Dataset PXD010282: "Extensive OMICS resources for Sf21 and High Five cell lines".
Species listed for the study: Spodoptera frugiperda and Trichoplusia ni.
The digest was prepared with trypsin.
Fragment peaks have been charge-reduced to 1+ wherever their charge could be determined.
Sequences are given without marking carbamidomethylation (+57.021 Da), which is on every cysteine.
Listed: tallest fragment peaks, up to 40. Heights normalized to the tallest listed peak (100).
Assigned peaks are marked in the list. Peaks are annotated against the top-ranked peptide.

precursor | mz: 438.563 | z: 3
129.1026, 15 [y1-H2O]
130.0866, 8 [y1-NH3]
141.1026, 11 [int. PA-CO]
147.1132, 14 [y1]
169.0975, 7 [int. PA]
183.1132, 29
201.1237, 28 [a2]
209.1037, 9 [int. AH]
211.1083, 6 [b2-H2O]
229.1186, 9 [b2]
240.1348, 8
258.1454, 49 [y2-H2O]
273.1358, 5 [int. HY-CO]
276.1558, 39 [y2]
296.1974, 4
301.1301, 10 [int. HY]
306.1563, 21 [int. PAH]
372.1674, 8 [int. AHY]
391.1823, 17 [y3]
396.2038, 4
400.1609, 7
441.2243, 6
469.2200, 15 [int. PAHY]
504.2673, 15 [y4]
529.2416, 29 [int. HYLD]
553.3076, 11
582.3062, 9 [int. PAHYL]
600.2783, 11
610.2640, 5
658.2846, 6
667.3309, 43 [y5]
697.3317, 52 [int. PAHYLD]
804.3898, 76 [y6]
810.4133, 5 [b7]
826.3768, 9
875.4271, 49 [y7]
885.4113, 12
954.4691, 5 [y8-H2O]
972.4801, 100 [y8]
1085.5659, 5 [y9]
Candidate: EVIPAHYLDEK (prob. 99%)
PTMs: none | Molecular formula: C60H92N14O19 | Theoretical neutral mass: 1312.6663 Da | Backbone bonds with an ion: 9 of 10 | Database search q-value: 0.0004 | Organism: Trichoplusia ni | Neutral mass: 1312.667 Da | Stretches of unproven order: E1-V2